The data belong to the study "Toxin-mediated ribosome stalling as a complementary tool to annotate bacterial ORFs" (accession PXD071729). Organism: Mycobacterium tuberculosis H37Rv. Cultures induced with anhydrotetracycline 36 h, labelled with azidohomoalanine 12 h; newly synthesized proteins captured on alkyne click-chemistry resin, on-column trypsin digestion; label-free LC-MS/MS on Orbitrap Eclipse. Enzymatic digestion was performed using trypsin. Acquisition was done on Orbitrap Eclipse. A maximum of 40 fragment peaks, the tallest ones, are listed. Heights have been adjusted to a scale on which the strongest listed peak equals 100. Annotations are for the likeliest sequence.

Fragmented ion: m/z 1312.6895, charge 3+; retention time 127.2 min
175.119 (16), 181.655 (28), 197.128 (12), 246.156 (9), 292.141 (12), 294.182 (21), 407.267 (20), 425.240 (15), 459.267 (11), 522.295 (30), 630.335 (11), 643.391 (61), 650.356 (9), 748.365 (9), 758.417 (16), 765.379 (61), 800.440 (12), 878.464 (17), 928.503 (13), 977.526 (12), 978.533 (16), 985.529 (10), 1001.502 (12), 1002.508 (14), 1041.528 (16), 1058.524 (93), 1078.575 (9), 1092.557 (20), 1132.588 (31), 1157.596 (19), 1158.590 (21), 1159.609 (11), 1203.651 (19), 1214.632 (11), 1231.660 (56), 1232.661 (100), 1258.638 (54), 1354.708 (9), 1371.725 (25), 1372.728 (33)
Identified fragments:
ion	m/z
y1	175.119
internal VP	197.128
y2	246.156
b3	292.141
internal VPP	294.182
internal PPVL	407.267
internal PVLD	425.240
y4	459.267
internal PPVLD	522.295
b6	630.335
y6	643.391
internal PPVLDQ	650.356
y7	758.417
b8	800.440
b10	928.503
b11	985.529
y9	1001.502
y9 13C	1002.508
y10	1058.524
y20 2+	1092.557
b12	1132.588
y11	1157.596
y11 13C	1158.590
b13-NH3	1214.632
b13	1231.660
y12	1258.638
y13-NH3	1354.708
y13	1371.725
y13 13C	1372.728
Putative peptide: GPHPIQGIGAGFVPPVLDQDLVDEIITVGNEDALNVAR (prob. 90%)
Modified residues: none
Elemental formula: C175H279N47O56
Precursor mass error: +1.0 ppm
Bond coverage: 18 of 37
Protein match: O-acetylserine sulfhydrylase (cysK1, P9WP55)
Residues: 216-253
Species: Mycobacterium tuberculosis